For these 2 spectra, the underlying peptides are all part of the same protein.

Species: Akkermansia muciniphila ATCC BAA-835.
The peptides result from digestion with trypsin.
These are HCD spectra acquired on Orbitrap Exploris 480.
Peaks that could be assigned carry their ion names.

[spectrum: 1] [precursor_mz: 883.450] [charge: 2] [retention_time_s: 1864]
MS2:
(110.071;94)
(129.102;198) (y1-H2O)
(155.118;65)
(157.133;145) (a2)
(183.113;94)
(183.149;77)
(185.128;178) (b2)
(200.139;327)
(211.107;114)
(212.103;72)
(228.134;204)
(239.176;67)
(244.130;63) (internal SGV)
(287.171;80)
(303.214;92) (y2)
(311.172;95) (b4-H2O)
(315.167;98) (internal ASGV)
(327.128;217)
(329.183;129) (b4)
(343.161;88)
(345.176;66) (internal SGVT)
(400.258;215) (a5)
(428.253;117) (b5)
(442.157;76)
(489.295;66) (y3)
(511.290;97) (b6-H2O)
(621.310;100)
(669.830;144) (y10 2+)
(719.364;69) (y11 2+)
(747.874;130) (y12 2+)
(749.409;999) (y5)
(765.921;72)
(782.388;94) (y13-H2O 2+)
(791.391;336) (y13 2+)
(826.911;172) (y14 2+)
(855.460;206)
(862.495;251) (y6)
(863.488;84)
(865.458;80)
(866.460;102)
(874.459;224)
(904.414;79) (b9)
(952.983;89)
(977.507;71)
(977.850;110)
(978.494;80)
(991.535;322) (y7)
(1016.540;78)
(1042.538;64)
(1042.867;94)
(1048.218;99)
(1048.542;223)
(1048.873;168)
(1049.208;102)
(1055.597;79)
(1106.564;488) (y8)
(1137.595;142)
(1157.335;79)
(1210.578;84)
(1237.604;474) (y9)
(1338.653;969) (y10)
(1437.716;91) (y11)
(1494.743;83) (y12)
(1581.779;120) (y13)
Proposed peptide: LASGVTMDELPYWRK
Estimated probability: 99%
Lower-ranked matches: none found

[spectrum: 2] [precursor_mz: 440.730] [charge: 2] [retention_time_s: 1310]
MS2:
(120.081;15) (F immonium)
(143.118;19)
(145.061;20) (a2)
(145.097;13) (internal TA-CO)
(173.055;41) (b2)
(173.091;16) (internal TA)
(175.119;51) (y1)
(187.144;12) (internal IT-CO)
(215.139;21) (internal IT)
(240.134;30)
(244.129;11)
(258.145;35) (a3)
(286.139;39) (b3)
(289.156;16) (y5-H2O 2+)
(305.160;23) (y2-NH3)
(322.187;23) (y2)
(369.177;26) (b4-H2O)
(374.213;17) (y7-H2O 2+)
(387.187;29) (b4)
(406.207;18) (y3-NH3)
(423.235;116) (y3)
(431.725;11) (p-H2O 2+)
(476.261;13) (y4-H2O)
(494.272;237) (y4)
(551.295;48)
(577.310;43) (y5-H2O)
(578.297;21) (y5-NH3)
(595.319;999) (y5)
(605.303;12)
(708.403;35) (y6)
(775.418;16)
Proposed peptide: DGITATFR
Estimated probability: 99%
Lower-ranked matches: none found

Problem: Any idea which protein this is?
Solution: Carbamoyl phosphate synthase large chain (carB, B2UPH5).

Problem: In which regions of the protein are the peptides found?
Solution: LASGVTMDELPYWRK (325-339), DGITATFR (516-523).

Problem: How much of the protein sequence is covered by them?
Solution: covered=23; length=1064 residues; coverage=2%